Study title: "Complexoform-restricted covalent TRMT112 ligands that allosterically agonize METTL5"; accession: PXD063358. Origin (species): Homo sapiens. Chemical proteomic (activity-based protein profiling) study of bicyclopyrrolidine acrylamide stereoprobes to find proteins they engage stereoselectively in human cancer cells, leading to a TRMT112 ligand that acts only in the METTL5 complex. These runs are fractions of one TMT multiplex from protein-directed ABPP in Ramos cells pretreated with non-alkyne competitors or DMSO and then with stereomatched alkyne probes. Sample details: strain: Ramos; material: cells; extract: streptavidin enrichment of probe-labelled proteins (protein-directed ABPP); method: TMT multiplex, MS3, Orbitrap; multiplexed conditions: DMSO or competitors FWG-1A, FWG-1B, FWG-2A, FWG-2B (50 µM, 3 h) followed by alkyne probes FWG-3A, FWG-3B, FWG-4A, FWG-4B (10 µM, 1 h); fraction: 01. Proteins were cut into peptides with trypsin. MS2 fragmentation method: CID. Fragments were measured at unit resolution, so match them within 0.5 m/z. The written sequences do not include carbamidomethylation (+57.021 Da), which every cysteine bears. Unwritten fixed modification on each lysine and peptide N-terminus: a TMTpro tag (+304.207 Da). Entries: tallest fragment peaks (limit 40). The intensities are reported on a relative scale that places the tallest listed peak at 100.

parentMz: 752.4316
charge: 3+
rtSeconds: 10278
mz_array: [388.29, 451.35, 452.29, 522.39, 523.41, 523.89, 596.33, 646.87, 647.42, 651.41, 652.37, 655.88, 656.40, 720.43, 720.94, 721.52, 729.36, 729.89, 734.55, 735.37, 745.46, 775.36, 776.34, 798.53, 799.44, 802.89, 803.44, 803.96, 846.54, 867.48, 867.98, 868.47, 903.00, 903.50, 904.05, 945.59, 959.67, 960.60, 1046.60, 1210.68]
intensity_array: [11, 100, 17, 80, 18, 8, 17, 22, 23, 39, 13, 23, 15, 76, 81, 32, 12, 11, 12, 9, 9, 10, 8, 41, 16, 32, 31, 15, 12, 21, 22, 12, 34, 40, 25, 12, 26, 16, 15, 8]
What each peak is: {"451.35": "y(1)", "522.39": "y(2)", "651.41": "y(3)", "798.53": "y(4)", "945.59": "y(5)", "1046.60": "y(6)", "745.46": "b(4)", "846.54": "b(5)", "959.67": "b(6)", "655.88": "b(9)²⁺", "729.36": "b(10)²⁺", "802.89": "b(11)²⁺", "867.48": "b(12)²⁺", "903.00": "b(13)²⁺", "646.87": "b(9)-H2O²⁺", "720.43": "b(10)-H2O²⁺", "523.89": "b(7)²⁺ or y(6)²⁺", "596.33": "b(8)-H2O²⁺ or y(7)-H2O²⁺", "452.29": "y(1) iso1", "523.41": "y(2) iso1", "652.37": "y(3) iso1", "799.44": "y(4) iso1", "960.60": "b(6) iso1"}
Best candidate: VDLITLSYTFFEAK
Certainty: secure, 99%
Elemental formula: C95[13C]14H169N17[15N]4O29 | Precursor mass error: -0.7 ppm | Matched intensity: 65% | Bonds covered: 9 of 13 | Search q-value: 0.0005 | Taxon: Homo sapiens | Neutral mass: 2254.273 Da | Residues the ladder does not order: V1-I4, S7-Y8